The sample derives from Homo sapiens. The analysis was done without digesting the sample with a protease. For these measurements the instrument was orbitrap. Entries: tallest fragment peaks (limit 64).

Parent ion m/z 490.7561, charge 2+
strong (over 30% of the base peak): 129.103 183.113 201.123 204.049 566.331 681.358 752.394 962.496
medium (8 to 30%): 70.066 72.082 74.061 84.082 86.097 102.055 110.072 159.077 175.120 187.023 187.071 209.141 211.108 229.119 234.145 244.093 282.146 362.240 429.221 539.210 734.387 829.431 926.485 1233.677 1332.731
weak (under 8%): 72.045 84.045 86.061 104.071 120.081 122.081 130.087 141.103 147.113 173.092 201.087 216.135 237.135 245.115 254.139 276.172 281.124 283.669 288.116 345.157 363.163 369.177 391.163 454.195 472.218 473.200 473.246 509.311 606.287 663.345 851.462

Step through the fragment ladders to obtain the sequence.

From precursor m/z 490.7561 and charge 2+, the neutral mass comes to 979.498 Da.

Stepping through the y ions from the C-terminus, beginning from water plus a proton (19.018):
y1 147.113: +128.095 = K
y2 234.145: +87.032 = S
y3 362.240: +128.095 = K
y4 509.311: +147.071 = F
y5 566.331: +57.020 = G
y6 681.358: +115.027 = D
y7 752.394: +71.036 = A
y8 851.462: +99.068 = V
How far from the last y ion to MH+? 129.04 = E

The assignment is EVADGFKSK, and calculation gives its mass as 979.497 Da.

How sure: almost certain, 99%
Assignments:
147.113: y1
234.145: y2
362.240: y3
509.311: y4
566.331: y5
283.669: y5(2+)
681.358: y6
752.394: y7
851.462: y8
229.119: b2
129.103: y1-H2O
130.087: y1-NH3
216.135: y2-H2O
663.345: y6-H2O
734.387: y7-H2O
211.108: b2-H2O
282.146: b3-H2O
454.195: b5-H2O
102.055: a1
201.123: a2
159.077: internal AD-CO
187.071: internal AD
244.093: internal ADG
276.172: internal FK
391.163: internal ADGF
72.082: immonium V
84.045: immonium E-H2O
84.082: immonium K-NH3
120.081: immonium F